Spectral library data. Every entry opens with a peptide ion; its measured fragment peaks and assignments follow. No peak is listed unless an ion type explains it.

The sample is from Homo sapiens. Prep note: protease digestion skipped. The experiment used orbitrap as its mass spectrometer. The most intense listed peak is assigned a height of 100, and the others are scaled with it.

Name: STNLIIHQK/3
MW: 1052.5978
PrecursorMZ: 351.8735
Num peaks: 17
74.060 13 y1^2+
84.045 21 imm Q-NH3
84.081 36 imm K-NH3
86.097 100 imm L/I
110.072 21 imm H
129.102 45 y1-H2O
130.087 5 y1-NH3
147.113 6 y1
161.092 10 a2
171.077 9 b2-H2O
189.088 6 b2
258.145 4 y2-NH3
275.172 5 y2
341.219 9 int NLI
412.231 14 y3
525.315 14 y4
638.400 11 y5
Chance of being right: 0.99

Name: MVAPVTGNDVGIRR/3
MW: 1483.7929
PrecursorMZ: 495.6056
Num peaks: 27
104.051 7 imm M
141.103 3 int AP-CO
169.098 4 int AP
169.134 8 int PV-CO
175.119 6 y1
197.129 4 int PV
203.122 35 a2
231.117 17 b2
268.166 1 int VAP
298.176 1 int PVT
302.154 3 b3
388.146 1 int TGND
484.301 2 y4-NH3
501.327 1 y4
583.820 4 y11-NH3^2+
600.396 19 y5
869.463 2 y8-NH3
886.486 6 y8
970.508 7 y9-NH3
987.534 42 y9
1068.594 2 y10-H2O
1086.596 24 y10
1183.655 100 y11
1236.674 4 y12-H2O
1237.677 4 y12-NH3
1254.691 78 y12
1353.763 17 y13
Chance of being right: 0.99

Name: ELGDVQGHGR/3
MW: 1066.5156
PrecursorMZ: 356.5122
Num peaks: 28
84.045 23 imm E-H2O
86.097 59 imm L/I
101.071 12 imm Q
102.056 8 a1
110.071 6 imm H
112.087 4 imm R-NH3
145.060 5 int GD-CO
173.056 7 int GD
175.119 7 y1
187.108 12 int DV-CO
213.613 4 y4^2+
215.103 2 int DV
215.139 29 a2
225.124 22 b2-H2O
228.135 8 int VQ
232.141 14 y2
269.131 28 y5-NH3^2+
272.125 11 int GDV
277.643 12 y5^2+
369.200 15 y3
384.692 10 y7^2+
404.691 3 y8-NH3^2+
426.221 100 y4
537.253 21 y5-NH3
554.280 62 y5
653.347 55 y6
807.385 11 y8-H2O
825.396 55 y8
Chance of being right: 0.99

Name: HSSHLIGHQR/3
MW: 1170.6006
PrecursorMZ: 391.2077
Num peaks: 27
84.045 11 imm Q-NH3
86.097 92 imm L/I
110.072 60 imm H
112.087 4 imm R-NH3
175.120 25 y1
225.099 33 b2
249.129 8 y4^2+
281.641 12 b5^2+
286.150 5 y2-NH3
294.119 5 b3-H2O
303.179 9 y2
305.674 6 y5^2+
312.128 7 b3
385.204 3 precursor-H2O^3+
430.746 3 y7^2+
431.178 15 b4-H2O
440.237 20 y3
449.191 62 b4
480.230 6 y4-NH3
497.258 100 y4
534.279 5 a5
544.260 4 b5-H2O
562.275 16 b5
593.314 3 y5-NH3
610.342 70 y5
723.429 12 y6
1034.544 10 y9
Chance of being right: 0.99

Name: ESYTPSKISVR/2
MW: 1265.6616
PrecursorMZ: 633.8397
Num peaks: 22
136.076 19 imm Y
175.119 9 y1
189.087 2 a2
199.072 3 b2-H2O
217.082 5 b2
313.187 3 int PSK
361.220 4 y3
362.135 8 b3-H2O
380.145 4 b3
463.182 6 b4-H2O
474.304 5 y4
481.195 3 b4
602.407 3 y5
689.433 6 y6
769.461 2 y7-NH3
786.483 100 y7
869.523 3 y8-H2O
887.531 27 y8
1032.588 4 y9-H2O
1050.600 10 y9
1119.625 2 y10-H2O
1137.625 7 y10
Chance of being right: 0.99